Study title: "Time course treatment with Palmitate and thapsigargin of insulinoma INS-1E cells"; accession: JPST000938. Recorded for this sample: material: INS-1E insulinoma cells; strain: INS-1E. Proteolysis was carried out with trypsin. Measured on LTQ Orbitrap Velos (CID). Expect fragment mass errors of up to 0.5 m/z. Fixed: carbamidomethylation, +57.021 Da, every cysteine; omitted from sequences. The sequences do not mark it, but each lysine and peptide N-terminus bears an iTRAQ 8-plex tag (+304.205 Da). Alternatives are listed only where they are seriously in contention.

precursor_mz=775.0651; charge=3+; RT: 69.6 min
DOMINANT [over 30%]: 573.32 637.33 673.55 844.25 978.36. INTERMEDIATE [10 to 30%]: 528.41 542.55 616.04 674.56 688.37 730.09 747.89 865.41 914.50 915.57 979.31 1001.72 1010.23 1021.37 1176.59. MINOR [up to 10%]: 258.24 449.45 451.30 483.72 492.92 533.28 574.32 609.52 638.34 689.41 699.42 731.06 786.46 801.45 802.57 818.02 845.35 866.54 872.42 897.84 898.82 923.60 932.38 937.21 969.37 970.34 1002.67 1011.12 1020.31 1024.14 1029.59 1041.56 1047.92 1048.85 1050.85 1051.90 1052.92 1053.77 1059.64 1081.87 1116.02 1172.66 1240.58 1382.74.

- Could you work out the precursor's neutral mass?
  Result 2322.173 Da; calc: (m/z − 1.00728) × 3.

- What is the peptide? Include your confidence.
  {"CKSVFDILDGEEM[Oxidation]R": "firm"}

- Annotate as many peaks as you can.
  - y(3)+, 451.30
- y(5)+, 637.33
- y(7)+, 865.41
- y(8)+, 978.36
- y(10)+, 1240.58
- b(2)++, 449.45
- b(3)++, 492.92
- b(4)++, 542.55
- b(5)++, 616.04
- b(6)++, 673.55
- b(7)++, 730.09
- b(8)++, 786.46
- b(9)++, 844.25
- b(10)++, 872.42
- b(11)++, 937.21
- b(12)++, 1001.72
- y(5)+ 13C, 638.34
- y(7)+ 13C, 866.54
- y(8)+ 13C, 979.31

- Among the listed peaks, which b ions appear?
  b2, b3, b4, b5, b6, b7, b8, b9, b10, b11 and b12.

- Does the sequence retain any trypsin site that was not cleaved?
  1 missed, following K2.

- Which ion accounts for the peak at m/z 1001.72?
  m/z 1001.72 represents b(12)++, namely the first 12 residues (CKSVFDILDGEE), charge 2+.